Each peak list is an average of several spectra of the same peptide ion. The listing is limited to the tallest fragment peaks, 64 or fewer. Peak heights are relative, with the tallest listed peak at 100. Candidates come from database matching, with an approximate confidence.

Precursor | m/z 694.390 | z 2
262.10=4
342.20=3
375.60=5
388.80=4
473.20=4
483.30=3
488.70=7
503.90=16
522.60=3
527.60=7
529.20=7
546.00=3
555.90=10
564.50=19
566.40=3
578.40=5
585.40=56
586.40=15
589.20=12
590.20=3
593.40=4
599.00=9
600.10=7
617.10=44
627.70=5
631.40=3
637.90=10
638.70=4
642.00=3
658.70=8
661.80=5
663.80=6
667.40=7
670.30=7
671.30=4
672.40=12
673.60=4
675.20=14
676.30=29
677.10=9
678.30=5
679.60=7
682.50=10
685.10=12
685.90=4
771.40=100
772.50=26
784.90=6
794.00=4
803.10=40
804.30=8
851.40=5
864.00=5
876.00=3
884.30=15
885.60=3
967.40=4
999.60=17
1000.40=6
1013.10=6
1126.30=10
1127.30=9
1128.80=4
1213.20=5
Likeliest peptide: LFQDIWPILSR
Confidence: confident, 99%
Mods: none
Bond coverage: 7 of 10
From protein: Uncharacterized protein C11G11.07 (SPBC11G11.07, Q9USZ2)
Species: Schizosaccharomyces pombe
Peak assignments: {"y6": 771.40, "y5": 585.40, "b5": 617.10, "b6": 803.10, "y6 M+1": 772.50, "y9++": 564.50, "y8": 999.60, "b4": 503.90, "y5 M+1": 586.40, "y7": 884.30, "precursor-H2O++": 685.10, "a5": 589.20, "b9": 1126.30, "y10++": 637.90, "b5-H2O": 599.00, "y8 M+1": 1000.40, "y2": 262.10}

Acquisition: Organism of origin: Schizosaccharomyces pombe. Which fragmentation method? CID. Expect fragment mass errors of up to 0.5 m/z.